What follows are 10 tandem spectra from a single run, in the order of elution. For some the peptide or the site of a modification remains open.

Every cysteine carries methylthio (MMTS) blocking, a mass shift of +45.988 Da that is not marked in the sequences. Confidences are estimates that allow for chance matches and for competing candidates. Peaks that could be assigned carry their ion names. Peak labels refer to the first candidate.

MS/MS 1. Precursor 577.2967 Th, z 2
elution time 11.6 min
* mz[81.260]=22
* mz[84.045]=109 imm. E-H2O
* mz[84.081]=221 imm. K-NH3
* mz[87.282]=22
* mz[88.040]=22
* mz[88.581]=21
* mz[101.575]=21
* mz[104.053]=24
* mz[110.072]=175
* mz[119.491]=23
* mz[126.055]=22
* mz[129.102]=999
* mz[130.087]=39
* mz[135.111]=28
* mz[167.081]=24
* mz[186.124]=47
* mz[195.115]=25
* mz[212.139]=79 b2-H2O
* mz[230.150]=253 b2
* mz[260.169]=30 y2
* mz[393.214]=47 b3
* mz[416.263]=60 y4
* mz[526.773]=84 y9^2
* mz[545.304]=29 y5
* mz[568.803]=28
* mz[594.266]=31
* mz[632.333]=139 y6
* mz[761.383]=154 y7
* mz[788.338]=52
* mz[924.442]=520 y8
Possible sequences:
#1 TKYESEGVAR[Methyl], probability 0.80
#2 TKYESE[Methyl]GVAR, probability 0.10
#3 something else, probability 0.10
The fragments leave the site open.
Precursor neutral mass: 1152.579 Da

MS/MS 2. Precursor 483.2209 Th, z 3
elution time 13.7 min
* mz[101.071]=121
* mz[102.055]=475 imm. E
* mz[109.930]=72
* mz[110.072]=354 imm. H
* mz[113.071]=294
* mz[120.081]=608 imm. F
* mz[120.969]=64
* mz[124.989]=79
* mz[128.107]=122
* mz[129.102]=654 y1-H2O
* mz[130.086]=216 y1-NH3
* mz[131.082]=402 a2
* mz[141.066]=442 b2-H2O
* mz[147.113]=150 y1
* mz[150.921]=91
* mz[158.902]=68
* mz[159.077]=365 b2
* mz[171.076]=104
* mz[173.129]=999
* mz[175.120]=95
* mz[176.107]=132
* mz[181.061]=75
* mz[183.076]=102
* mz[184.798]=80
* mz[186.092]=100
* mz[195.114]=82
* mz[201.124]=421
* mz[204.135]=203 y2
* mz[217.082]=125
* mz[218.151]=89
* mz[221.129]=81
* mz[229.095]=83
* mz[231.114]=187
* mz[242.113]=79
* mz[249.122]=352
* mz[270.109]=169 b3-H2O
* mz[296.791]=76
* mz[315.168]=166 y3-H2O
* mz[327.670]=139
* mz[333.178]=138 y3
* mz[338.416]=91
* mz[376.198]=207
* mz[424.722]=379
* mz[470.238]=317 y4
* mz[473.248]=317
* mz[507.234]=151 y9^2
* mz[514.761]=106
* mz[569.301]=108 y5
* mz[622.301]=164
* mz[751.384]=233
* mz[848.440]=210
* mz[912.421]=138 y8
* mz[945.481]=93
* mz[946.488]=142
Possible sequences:
#1 GTEFTDNNVHEGK, probability 0.99
Explained intensity: 45%; Bond coverage: 8 of 12; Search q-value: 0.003; Precursor neutral mass: 1446.641 Da

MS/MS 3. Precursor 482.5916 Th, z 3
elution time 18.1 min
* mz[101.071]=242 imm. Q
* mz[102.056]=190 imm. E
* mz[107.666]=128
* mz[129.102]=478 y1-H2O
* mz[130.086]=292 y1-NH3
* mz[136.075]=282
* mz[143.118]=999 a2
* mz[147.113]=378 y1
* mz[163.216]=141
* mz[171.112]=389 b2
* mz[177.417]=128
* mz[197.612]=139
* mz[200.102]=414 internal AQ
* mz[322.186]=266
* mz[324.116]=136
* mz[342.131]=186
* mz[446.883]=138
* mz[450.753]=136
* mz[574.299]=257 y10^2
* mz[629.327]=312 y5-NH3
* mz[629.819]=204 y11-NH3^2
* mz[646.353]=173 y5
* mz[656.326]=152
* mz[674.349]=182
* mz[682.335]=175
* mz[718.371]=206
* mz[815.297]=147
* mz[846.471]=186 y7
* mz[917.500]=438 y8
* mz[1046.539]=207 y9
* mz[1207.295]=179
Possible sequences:
#1 VAQTEASLARE[Methyl]EK, probability 0.40
#2 VAQTEASLAREE[Methyl]K, probability 0.40
#3 VAQTEASLAR[Methyl]EEK, probability 0.15
The fragments leave the site open.
Precursor neutral mass: 1444.753 Da

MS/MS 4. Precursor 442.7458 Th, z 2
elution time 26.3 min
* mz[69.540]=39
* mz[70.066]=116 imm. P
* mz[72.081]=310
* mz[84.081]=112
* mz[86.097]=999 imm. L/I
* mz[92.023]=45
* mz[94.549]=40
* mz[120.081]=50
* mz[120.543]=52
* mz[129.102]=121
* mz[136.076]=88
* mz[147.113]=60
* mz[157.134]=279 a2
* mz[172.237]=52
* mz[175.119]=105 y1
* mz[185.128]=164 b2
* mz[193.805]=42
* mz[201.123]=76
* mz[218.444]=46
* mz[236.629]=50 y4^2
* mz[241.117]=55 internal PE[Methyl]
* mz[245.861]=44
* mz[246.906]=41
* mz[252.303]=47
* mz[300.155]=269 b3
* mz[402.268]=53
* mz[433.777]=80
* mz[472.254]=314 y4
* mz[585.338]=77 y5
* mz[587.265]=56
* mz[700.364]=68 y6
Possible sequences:
#1 LADIPE[Methyl]GR, probability 0.85
#2 something else, probability 0.15
Explained intensity: 63%; Bond coverage: 4 of 7; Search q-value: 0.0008; Precursor neutral mass: 883.477 Da

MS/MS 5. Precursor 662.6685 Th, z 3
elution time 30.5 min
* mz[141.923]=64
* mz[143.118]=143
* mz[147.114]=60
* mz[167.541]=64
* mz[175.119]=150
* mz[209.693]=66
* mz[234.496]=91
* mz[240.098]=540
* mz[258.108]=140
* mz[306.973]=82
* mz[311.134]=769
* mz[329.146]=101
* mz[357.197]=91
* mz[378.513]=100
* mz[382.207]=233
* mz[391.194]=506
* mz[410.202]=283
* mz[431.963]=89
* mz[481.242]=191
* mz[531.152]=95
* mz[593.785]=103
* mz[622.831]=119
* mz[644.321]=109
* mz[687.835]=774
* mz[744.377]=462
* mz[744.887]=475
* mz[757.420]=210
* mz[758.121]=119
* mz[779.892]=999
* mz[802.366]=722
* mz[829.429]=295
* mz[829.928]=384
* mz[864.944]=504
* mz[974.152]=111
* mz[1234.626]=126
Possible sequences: none found
Precursor neutral mass: 1984.984 Da

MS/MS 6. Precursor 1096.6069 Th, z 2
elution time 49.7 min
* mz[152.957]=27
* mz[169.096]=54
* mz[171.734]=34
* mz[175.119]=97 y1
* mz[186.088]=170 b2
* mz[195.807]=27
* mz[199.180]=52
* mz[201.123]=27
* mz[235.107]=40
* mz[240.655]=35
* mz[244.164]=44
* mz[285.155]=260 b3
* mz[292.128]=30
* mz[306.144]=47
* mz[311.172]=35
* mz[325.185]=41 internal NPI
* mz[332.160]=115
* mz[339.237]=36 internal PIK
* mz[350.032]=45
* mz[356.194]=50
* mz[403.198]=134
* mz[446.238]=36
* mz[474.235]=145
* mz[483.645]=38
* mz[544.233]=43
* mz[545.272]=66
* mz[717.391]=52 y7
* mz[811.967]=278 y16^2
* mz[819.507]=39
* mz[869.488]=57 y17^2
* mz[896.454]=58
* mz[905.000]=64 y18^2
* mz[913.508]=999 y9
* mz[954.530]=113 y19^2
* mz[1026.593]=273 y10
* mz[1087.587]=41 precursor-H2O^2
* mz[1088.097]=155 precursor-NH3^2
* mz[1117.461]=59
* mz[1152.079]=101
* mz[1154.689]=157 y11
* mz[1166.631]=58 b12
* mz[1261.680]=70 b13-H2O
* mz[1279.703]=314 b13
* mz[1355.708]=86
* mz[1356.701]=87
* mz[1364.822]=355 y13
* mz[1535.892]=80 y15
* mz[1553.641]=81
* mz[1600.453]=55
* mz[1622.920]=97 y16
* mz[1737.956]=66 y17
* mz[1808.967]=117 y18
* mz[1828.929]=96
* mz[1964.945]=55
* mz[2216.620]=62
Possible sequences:
#1 GQVVADSGNPIKIPVGAE[Methyl]TLGR, probability 0.80
#2 something else, probability 0.20
Precursor neutral mass: 2191.199 Da

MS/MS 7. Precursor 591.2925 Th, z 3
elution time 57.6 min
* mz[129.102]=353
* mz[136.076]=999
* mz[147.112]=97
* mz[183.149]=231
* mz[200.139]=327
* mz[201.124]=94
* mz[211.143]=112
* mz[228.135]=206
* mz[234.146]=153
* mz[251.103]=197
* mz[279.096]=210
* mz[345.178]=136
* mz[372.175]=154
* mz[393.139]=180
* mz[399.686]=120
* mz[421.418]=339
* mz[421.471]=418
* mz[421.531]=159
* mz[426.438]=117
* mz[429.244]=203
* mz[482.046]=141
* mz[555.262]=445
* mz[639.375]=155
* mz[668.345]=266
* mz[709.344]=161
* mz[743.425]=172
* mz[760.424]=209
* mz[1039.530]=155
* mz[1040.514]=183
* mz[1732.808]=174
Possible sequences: no peptide assigned
Precursor neutral mass: 1770.856 Da

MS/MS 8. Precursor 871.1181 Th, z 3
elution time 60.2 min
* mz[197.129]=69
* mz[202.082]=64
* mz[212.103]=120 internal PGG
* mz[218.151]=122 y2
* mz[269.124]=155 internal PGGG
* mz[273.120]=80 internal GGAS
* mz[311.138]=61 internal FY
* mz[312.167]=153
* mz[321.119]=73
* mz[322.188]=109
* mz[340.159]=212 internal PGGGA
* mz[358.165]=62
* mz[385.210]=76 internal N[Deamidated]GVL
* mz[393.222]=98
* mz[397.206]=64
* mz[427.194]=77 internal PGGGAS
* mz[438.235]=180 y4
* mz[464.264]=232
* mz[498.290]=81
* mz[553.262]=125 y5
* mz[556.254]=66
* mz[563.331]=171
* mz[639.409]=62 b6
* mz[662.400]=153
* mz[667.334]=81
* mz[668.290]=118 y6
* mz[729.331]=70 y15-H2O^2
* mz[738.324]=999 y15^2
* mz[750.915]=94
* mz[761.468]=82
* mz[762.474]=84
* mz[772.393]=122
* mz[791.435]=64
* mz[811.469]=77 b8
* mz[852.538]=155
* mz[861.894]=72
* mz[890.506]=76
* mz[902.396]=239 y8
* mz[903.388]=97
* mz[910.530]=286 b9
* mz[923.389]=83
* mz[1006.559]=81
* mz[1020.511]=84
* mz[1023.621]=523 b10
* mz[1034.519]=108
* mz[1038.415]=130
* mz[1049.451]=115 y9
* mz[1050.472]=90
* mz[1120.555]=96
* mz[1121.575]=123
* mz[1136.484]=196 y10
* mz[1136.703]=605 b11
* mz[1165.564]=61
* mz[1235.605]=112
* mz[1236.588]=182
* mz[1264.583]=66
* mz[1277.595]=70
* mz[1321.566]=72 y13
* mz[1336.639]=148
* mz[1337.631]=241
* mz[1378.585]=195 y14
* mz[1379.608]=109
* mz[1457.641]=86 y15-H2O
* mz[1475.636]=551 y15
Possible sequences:
#1 KILGQVN[Deamidated]GVLIPGGGASFYADDGYAK, probability 0.95
Explained intensity: 57%; Bond coverage: 14 of 25; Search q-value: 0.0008; Precursor neutral mass: 2610.332 Da

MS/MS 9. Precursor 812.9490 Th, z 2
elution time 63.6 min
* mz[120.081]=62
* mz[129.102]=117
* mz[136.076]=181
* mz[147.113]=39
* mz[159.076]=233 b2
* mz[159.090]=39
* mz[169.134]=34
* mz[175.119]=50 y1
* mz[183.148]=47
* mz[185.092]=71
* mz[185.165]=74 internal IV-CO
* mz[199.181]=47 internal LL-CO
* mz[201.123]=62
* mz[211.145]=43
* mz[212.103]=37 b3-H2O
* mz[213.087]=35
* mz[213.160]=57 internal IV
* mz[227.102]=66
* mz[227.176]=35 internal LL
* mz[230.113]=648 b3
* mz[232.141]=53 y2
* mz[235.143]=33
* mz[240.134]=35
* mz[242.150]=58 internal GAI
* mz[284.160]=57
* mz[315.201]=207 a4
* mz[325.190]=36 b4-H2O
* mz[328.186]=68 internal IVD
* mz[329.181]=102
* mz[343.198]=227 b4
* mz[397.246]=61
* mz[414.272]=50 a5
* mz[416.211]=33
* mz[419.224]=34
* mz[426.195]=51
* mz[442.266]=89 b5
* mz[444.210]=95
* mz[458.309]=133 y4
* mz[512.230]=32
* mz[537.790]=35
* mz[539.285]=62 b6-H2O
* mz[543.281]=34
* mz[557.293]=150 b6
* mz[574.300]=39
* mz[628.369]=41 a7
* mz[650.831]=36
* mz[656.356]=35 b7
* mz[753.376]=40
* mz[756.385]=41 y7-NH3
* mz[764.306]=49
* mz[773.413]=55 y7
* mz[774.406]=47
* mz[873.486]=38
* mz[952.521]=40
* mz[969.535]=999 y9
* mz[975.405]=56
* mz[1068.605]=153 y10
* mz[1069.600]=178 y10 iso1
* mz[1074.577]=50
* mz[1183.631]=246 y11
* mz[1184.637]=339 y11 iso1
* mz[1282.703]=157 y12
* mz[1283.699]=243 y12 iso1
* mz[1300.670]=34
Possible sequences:
#1 TGAIVDVPVGE[Methyl]DLLGR, probability 0.65
#2 TGAIVDVPVGED[Methyl]LLGR, probability 0.25
The fragments leave the site open.
Precursor neutral mass: 1623.883 Da

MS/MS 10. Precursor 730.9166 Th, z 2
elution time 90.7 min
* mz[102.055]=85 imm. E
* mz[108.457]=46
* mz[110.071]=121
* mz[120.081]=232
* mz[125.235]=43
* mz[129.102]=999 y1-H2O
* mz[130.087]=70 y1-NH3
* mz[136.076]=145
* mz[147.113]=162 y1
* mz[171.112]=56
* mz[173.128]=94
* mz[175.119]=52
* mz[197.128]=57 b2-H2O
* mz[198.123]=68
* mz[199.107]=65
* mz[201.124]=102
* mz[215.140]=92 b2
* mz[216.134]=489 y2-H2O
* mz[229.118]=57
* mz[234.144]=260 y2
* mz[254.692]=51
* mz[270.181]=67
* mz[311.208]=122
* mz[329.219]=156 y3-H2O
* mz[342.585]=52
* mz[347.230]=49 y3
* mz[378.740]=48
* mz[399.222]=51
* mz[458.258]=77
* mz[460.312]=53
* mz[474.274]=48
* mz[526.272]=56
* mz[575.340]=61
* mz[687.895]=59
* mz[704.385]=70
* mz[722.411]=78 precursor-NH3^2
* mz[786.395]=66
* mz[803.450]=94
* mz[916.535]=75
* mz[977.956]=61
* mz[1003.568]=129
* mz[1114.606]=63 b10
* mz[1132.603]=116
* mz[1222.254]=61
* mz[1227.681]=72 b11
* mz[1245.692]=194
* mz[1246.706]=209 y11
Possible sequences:
#1 ITE[Methyl]NVVLTETLSK, probability 0.20
#2 ITENVVLTE[Methyl]TLSK, probability 0.20
#3 something else, probability 0.60
The fragments leave the site open.
Precursor neutral mass: 1459.819 Da

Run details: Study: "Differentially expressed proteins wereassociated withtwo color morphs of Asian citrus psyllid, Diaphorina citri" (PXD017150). Sampled organism(s): Diaphorina citri. The sample was digested using trypsin. MS/MS acquired on Q Exactive.